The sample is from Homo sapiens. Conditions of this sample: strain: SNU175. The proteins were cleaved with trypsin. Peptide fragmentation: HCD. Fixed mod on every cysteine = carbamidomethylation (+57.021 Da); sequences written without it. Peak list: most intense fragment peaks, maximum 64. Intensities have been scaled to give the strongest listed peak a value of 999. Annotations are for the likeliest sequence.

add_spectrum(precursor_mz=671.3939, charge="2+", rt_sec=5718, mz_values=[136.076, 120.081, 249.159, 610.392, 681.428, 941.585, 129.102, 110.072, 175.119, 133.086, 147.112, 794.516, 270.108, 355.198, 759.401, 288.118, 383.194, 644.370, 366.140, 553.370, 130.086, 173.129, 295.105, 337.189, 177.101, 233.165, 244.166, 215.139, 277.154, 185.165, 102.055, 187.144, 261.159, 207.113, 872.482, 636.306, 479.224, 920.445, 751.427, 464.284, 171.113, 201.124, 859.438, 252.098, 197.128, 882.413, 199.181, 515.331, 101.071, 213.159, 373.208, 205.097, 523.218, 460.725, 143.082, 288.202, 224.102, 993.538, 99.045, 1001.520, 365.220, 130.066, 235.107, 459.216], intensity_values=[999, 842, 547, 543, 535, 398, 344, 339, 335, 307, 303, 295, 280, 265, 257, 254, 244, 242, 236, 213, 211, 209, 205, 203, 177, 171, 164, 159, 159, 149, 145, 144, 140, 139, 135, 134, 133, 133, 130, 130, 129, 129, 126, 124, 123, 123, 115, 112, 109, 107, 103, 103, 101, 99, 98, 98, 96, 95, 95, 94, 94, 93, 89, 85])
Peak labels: 120.081 -> imm(F); 610.392 -> y6; 681.428 -> y7; 941.585 -> y9; 129.102 -> y1-H2O; 147.112 -> y1; 794.516 -> y8; 270.108 -> b3-H2O; 288.118 -> b3; 383.194 -> b4-H2O; 553.370 -> y5; 130.086 -> y1-NH3; 102.055 -> a1; 365.220 -> internal GPPL
Likeliest peptide: Q(deam)GTIFLAGPPLVK [99%]
Monoisotopic mass: 1340.7704 Da
Mass error: +2.1 ppm
Intensity explained: 35%
Cleavages seen: 7 of 12
Taxon: Homo sapiens
Order not fixed by the main ion series: Q1-T3, P9-V12